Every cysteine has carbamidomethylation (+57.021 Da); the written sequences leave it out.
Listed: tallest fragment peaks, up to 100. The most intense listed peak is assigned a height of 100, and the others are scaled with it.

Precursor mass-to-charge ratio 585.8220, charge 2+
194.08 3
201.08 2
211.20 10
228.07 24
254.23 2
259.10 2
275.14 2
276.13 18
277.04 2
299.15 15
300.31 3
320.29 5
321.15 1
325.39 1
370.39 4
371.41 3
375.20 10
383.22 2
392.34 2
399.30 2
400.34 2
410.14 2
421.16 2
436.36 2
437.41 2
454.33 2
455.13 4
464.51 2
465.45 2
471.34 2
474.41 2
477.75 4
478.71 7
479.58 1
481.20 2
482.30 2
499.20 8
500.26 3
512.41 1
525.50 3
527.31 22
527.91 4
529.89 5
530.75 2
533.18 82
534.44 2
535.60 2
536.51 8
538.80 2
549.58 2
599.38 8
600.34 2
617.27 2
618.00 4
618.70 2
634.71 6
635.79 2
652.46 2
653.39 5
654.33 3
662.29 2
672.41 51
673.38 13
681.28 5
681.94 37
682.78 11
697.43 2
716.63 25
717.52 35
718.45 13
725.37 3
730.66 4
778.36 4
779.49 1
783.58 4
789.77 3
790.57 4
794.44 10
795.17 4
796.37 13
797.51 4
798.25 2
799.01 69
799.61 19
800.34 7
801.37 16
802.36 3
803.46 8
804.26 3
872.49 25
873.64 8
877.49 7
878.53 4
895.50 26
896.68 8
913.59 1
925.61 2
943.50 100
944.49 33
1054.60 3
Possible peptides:
* VQAAEPTVVKE	99%
Formula: C51H87N13O18 | Theoretical neutral mass: 1169.6292 Da | Error: +0.2 ppm | Intensity explained: 47% | Cleavages seen: 8 of 10 | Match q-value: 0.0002 | Observed mass: 1169.629 Da | Residues whose order the peaks leave open: P6-T7, K10-E11
Fragment assignments:
ion	m/z
y2	276.13
y3	375.20
y4	474.41
y6	672.41
y7	801.37
y8	872.49
y9	943.50
y10(2+)	536.51
b2	228.07
b3	299.15
b5	499.20
b8	796.37
b9	895.50
y2-NH3	259.10
y10-NH3	1054.60
y10-H2O(2+)	527.31
b2-NH3	211.20
b8-H2O	778.36
b9-H2O	877.49
b5 iso1	500.26
y6 iso1	673.38
b8-H2O iso1	779.49
b8 iso1	797.51
y7 iso1	802.36
y8 iso1	873.64
b9 iso1	896.68
y9 iso1	944.49

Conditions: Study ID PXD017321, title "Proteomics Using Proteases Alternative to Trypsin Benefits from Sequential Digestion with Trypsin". Taxonomy: Schizosaccharomyces pombe OY26. Sample conditions: strain: oy26; material: whole cell lysate; extract: in-gel digest with GluC. Protease: Glu-C. Note that the data were acquired on LTQ Orbitrap Elite with CID fragmentation. Expect fragment mass errors of up to 0.5 m/z.